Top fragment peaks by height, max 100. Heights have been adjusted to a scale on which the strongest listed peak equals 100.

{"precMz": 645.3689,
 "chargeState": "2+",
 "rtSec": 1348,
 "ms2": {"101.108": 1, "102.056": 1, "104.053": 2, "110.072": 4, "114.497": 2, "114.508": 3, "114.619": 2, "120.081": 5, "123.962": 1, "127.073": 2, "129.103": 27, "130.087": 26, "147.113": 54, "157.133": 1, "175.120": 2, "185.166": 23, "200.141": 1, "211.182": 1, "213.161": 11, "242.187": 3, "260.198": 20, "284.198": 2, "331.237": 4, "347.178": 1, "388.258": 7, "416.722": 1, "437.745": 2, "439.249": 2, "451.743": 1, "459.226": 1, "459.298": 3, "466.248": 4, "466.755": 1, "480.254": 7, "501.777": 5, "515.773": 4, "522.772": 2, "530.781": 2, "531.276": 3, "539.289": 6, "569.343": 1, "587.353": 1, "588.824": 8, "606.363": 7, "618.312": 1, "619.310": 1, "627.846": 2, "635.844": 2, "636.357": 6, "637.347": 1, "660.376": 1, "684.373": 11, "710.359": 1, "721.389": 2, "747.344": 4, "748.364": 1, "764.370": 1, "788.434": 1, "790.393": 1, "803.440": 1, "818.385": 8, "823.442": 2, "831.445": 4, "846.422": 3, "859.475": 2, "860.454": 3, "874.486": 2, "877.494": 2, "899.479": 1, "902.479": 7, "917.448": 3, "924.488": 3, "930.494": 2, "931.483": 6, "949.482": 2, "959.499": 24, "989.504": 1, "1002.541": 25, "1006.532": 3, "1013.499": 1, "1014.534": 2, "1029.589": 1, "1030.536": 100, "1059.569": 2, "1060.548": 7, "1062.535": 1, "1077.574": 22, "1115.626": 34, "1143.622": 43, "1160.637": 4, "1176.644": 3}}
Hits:
* LVAERDFAGAIK (99%)
Chemical formula: C58H96N16O17
Explained intensity: 84%
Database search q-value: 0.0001
Measured neutral mass: 1288.723 Da
Order not shown by the fragments: none
Peak assignments:
imm K: 101.108
imm E: 102.056
imm F: 120.081
y1-H2O+: 129.103
y1-NH3+: 130.087
y1+: 147.113
a2+: 185.166
b2+: 213.161
y2-H2O+: 242.187
y2+: 260.198
b3+: 284.198
y3+: 331.237
y4+: 388.258
y8++: 439.249
b8++: 451.743
y5+: 459.298
b9++: 480.254
b10++: 515.773
y10-NH3++: 530.781
y10++: 539.289
b5+: 569.343
y11++: 588.824
y6+: 606.363
p-H2O++: 636.357
b6+: 684.373
y7+: 721.389
a7+: 803.440
b7+: 831.445
y8-H2O+: 859.475
a8+: 874.486
y8+: 877.494
b8+: 902.479
b9+: 959.499
y9-NH3+: 989.504
a10+: 1002.541
y9+: 1006.532
b10+: 1030.536
y10-H2O+: 1059.569
y10-NH3+: 1060.548
y10+: 1077.574
a11+: 1115.626
b11+: 1143.622
y11+: 1176.644

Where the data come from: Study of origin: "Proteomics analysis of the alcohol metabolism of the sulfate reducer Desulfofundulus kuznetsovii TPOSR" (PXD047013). Organism: Desulfofundulus sp. TPOSR. Experimental condition: strain: TPOSR (DSM 110707); genome: GCF_011393055.1; material: cells; treatment: lactate (20 mM) as electron donor; time: mid-exponential phase. Proteins were digested with trypsin. Instrument: Orbitrap Exploris 480; fragmentation: HCD.